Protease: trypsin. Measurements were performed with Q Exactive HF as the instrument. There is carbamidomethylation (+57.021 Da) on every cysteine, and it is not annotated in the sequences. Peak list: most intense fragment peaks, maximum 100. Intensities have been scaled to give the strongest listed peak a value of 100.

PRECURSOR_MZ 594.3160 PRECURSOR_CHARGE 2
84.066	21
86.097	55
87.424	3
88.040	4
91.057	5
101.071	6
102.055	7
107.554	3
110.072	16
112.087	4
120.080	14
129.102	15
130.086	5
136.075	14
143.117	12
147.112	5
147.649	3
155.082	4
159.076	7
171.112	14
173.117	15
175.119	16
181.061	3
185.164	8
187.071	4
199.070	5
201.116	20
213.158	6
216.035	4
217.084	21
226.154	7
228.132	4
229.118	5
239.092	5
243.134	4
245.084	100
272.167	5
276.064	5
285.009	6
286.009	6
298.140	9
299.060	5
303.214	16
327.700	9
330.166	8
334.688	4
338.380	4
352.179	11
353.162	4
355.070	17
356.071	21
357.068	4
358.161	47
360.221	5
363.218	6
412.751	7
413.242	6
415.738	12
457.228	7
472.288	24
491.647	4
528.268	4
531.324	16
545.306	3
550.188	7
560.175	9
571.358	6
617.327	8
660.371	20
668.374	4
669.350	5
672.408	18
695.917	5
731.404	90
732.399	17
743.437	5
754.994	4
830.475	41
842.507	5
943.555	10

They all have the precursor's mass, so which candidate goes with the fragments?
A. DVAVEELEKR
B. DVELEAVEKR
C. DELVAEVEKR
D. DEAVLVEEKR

The peptide is DELVAEVEKR (C). Series b and y, matched ions: 2 for A, 5 for B, 12 for C and 6 for D.

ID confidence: almost certain
Identified fragments: [(175.119, "y1"), (303.214, "y2"), (531.324, "y4"), (660.371, "y5"), (731.404, "y6"), (830.475, "y7"), (415.738, "y7++"), (943.555, "y8"), (472.288, "y8++"), (358.161, "b3"), (457.228, "b4"), (528.268, "b5"), (88.040, "a1"), (217.084, "a2"), (330.166, "a3"), (143.117, "internal VA-CO"), (171.112, "internal VA"), (185.164, "internal LV-CO"), (213.158, "internal LV"), (229.118, "internal EV"), (243.134, "internal EL"), (413.242, "internal ELVA"), (86.097, "imm L/I"), (102.055, "imm E"), (112.087, "imm R-NH3")]